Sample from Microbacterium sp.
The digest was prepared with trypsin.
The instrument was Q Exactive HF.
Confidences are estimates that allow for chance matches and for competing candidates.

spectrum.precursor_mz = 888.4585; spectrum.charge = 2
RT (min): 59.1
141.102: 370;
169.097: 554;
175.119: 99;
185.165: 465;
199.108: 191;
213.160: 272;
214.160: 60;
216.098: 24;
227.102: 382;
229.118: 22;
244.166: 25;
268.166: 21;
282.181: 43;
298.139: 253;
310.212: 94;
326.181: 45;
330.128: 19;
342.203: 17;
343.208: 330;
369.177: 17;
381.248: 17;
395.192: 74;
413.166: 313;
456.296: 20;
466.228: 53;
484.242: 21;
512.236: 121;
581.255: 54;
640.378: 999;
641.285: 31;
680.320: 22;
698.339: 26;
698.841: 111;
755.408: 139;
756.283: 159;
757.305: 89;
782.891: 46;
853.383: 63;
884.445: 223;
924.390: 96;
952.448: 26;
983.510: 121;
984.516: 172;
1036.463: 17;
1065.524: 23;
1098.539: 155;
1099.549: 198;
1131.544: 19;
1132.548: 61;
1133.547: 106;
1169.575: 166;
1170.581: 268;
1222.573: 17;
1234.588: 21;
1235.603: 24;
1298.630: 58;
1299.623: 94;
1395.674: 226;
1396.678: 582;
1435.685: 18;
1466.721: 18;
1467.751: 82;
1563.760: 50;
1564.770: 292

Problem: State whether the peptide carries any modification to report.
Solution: Negative.

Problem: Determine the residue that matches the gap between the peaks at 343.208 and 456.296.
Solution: The step is 113.088; leucine or isoleucine (L/I) has residue mass 113.084 and matches it.

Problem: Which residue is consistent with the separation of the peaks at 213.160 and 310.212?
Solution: A gap of 97.052 fits proline (P), residue mass 97.053.

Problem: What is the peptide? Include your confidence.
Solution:
* LVPAPEADVEDPSLPAR - almost certain, 99%

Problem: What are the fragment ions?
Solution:
640.378 y6
169.097 internal PA
185.165 a2
227.102 internal PE
141.102 internal PA-CO
343.208 y3
413.166 internal PEAD
213.160 b2
298.139 internal APE
1395.674 y13
884.445 y8
1099.549 y10 iso1
199.108 internal PE-CO
1169.575 y11
1098.539 y10
755.408 y7
512.236 internal PEADV
983.510 y9
175.119 y1
310.212 b3
395.192 internal PAPE
1298.630 y12
581.255 internal PAPEAD
466.228 internal PAPEA
1563.760 y15
326.181 y3-NH3
282.181 internal LPA
698.339 y13²⁺
229.118 internal VE
268.166 internal VPA
456.296 y4
1466.721 y14
369.177 internal APEA
381.248 b4

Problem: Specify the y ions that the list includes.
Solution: y1, y3, y4, y6, y7, y8, y9, y10, y11, y12, y13, y14 and y15.

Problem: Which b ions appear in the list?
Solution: b2, b3 and b4.

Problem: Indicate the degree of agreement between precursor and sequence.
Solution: The m/z should be 888.4623 in theory, so the error is -4.3 ppm.

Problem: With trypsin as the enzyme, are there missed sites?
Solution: No missed sites.